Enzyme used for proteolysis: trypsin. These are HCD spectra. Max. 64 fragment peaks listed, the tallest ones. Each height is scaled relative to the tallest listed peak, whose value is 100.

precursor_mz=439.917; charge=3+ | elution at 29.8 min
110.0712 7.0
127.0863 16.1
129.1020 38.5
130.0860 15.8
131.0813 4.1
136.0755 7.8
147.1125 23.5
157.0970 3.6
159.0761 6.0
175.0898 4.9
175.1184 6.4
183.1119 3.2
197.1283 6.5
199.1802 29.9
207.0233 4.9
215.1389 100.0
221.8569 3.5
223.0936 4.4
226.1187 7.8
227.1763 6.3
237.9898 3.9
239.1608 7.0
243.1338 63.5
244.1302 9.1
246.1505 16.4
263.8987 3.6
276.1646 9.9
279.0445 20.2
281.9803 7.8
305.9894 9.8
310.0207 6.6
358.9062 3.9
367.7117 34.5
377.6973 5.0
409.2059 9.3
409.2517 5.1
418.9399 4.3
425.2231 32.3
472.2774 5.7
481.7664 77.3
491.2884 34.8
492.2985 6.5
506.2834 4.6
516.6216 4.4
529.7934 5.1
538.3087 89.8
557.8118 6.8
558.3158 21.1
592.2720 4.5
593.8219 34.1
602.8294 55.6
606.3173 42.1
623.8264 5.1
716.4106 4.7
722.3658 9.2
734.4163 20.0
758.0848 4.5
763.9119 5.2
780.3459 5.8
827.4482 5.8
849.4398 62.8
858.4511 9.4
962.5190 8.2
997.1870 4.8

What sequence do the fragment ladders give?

Precursor m/z = 439.917, charge = 3+, neutral mass = 1316.729 Da.

y ladder from the C-terminus, baseline water + proton = 19.018:
y1 175.1184: +156.1006 = R
y2 276.1646: +101.0462 = T
y4 491.2884: +215.1238 = a gap consistent with K + S
y5 606.3173: +115.0289 = D
y6 734.4163: +128.0990 = K
y7 849.4398: +115.0235 = D
y8 962.5190: +113.0792 = L/I
MH+ exceeds the last y ion by 355.22, corresponding to an unread stretch

b ions in order from the N-terminus, measured from a proton (1.007):
b2 243.1338: +242.1265 = a gap consistent with E + L/I, or K + N
b? 827.4482: +584.3144 = an unread stretch

Joining the ladders at b 243.1338 and y 962.5190: 113.09 = L/I

These steps get as far as [242.1265]LLDKD[215.1238]TR, leaving the gaps open. Read L as L or I.

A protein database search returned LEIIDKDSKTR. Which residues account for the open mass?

242.1265: LE, 242.127 by calculation
215.1238: SK, 215.127 by calculation
Its calculated mass is 1316.730 Da, and the precursor gives 1316.729.

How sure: 0.99
Ions assigned:
- a2, 215.1389
- y9++, 538.3087
- y8++, 481.7664
- b2, 243.1338
- y7, 849.4398
- y10++, 602.8294
- y5, 606.3173
- y4, 491.2884
- y6++, 367.7117
- y10-H2O++, 593.8219
- y7++, 425.2231
- internal-II-CO, 199.1802
- y6, 734.4163
- y4++, 246.1505
- y2, 276.1646
- internal-DK, 244.1302
- y8, 962.5190
- y1, 175.1184
- internal-II, 227.1763
- b7, 827.4482
- y9-NH3++, 529.7934
- y6-H2O, 716.4106